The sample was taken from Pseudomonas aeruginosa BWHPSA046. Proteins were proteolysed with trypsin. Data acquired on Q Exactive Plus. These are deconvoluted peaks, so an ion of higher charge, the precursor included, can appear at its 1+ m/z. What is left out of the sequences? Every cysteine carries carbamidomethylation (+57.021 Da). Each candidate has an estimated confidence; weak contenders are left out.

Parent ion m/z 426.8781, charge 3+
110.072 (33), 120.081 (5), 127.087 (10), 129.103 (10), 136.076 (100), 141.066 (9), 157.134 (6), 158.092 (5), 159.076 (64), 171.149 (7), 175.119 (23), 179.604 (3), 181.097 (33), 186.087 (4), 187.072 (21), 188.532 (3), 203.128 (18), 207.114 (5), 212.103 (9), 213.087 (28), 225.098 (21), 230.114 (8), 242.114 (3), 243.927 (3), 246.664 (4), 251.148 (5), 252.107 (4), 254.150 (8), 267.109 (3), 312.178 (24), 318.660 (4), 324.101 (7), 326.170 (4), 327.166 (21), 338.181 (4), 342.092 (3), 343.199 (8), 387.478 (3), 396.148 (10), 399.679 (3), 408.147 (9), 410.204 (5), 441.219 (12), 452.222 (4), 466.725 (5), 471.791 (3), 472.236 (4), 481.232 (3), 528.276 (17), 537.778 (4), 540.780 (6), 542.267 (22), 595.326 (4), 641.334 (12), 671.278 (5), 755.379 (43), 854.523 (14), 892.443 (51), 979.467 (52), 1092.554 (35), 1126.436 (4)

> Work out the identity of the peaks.
y1 +R (175.119); y2 +H (312.178); y3 +E (441.219); y4 +T (542.267); y5 +V (641.334); y6 +N (755.379); y7 +H (892.443); y8 +S (979.467); y9 +L (1092.554); b2 +DA (187.072); y1-NH3 (158.092); y8-H2O++ (481.232); y9-H2O++ (537.778); a2 (159.076); int(SH) (225.098); int(HN) (252.107); int(EH) (267.109); int(LSH) (338.181); int(LSHN) (452.222); H immonium (110.072)

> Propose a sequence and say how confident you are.
DALSHNVTEHR
Estimated confidence: 99%

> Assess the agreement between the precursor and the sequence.
The mass error is +0.9 ppm, as the calculated m/z is 426.8777.

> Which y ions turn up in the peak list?
y1, y2, y3, y4, y5, y6, y7, y8 and y9.